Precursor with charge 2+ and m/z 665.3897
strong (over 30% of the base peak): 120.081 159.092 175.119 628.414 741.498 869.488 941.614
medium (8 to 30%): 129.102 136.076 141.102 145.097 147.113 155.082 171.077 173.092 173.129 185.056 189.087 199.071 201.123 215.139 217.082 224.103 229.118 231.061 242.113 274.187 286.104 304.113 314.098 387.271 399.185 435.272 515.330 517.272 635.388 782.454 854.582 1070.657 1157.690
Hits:
#1 ATSESLILQLVR [very strong]
Modified residues: none; Chemical formula: C58H104N16O19; Precursor mass error: -1.1 ppm; Matched intensity: 43%; Bond coverage: 10 of 11; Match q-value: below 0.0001; Source protein: Isochorismatase domain-containing protein 2A (Isoc2a, P85094); Protein positions: 159-170; Organism: Mus musculus; Observed mass: 1328.765 Da; Residues whose order the peaks leave open: A1-T2
Peaks accounted for:
- y(1), 175.119
- y(5), 628.414
- y(6), 741.498
- y(8), 941.614
- y(4), 515.330
- y(7), 854.582
- y(10), 1157.690
- b(3)-H2O, 242.113
- int SES-H2O, 286.104
- a(2), 145.097
- b(2), 173.092
- y(2), 274.187
- b(2)-H2O, 155.082
- y(3), 387.271
- int SES, 304.113
- y(9), 1070.657

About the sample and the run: Species sampled: Mus musculus. Kidney mitochondrial membranes (20 µg) digested with trypsin in 0.5% deoxycholate for 48 h; deoxycholate removed by ethyl acetate extraction; nano C18 reverse-phase LC, 84 min gradient; Q Exactive Plus, HCD top-10 DDA, label-free. Experimental condition: material: kidney mitochondrial membranes; genotype: wild type; health: healthy; time: age 4-5 weeks. Proteins were cut into peptides with trypsin. Fragmentation technique: HCD.